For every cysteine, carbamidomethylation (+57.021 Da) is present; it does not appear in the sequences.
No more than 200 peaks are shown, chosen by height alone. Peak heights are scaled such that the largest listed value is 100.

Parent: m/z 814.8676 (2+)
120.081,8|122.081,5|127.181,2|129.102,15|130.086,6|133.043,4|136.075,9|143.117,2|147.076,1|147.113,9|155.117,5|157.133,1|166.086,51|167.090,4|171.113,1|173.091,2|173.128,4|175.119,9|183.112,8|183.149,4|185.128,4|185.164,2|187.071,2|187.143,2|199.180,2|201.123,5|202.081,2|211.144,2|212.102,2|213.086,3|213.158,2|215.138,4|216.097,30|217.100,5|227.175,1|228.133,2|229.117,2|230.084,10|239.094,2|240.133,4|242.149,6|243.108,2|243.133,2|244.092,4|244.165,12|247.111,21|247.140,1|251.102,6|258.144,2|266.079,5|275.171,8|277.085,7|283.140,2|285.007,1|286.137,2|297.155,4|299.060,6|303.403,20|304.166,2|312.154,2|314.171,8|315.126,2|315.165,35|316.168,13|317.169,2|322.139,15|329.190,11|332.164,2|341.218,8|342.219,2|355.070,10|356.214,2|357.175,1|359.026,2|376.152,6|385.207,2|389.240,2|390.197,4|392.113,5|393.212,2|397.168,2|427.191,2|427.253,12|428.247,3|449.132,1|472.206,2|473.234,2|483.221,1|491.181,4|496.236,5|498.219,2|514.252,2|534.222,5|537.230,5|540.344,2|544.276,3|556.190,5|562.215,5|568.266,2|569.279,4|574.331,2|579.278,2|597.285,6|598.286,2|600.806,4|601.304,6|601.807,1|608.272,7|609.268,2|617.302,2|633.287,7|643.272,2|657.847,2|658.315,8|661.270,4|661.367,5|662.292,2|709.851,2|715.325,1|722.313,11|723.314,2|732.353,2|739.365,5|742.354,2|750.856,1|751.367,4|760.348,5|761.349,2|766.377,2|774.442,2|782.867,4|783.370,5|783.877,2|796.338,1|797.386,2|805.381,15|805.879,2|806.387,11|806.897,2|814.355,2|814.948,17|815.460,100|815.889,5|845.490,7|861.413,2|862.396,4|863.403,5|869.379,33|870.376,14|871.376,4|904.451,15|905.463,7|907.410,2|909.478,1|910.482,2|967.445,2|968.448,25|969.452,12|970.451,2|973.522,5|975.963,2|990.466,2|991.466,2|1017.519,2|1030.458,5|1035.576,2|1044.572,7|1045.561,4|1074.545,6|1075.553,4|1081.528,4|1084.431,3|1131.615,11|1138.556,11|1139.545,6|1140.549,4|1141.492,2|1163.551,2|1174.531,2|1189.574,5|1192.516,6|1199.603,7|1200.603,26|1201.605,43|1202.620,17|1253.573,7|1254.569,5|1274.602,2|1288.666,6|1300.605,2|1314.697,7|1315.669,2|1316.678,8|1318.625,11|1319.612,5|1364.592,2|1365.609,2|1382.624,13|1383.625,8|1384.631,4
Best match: VM(+15.99)EDGLVFNAM(+15.99)DGAK
Certainty: confident
Modifications: oxidation on M2 and oxidation on M11
Elemental formula: C68H109N17O25S2
Precursor mass error: -0.9 ppm
Bonds covered: 12 of 14
Neutral mass: 1627.721 Da
Residues the ladder does not order: V1-M2, G13-A14
Fragment assignments:
y1 147.11
y3 275.17
y4 390.20
y5 537.23
y6 608.27
y7 722.31
y8 869.38
y9 968.45
y10 1081.53
y11 1138.56
y12 1253.57
y13 1382.62
b2 247.11
b3 376.15
b4 491.18
b7 760.35
b8 907.41
y1-H2O 129.10
y1-NH3 130.09
y2-NH3 201.12
y3-NH3 258.14
y5-CH4SO 473.23
y7-CH4SO 658.32
y8-CH4SO 805.38
y9-CH4SO 904.45
y12-CH4SO 1189.57
y13-CH4SO 1318.63
b2-CH4SO 183.11
b3-CH4SO 312.15
b6-CH4SO 597.29
b6-H2O 643.27
a7 732.35
precursor-CH4SO²⁺ 782.87
internal DGA 244.09
internal DGL 286.14
internal DGLV 385.21
internal M(+15.99)ED 392.11
internal M(+15.99)EDG 449.13
immonium F 120.08
b6-CH4SO M+1 598.29
y7 M+1 723.31
b7 M+1 761.35
precursor-CH4SO²⁺ M+1 783.37
precursor-CH4SO²⁺ M+2 783.88
y8-CH4SO M+1 806.39
y8 M+1 870.38
y8 M+2 871.38
y9 M+1 969.45
y9 M+2 970.45
y12 M+1 1254.57
y13 M+1 1383.63
y13 M+2 1384.63

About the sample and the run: Enzyme used for proteolysis: trypsin. Fragmentation by HCD.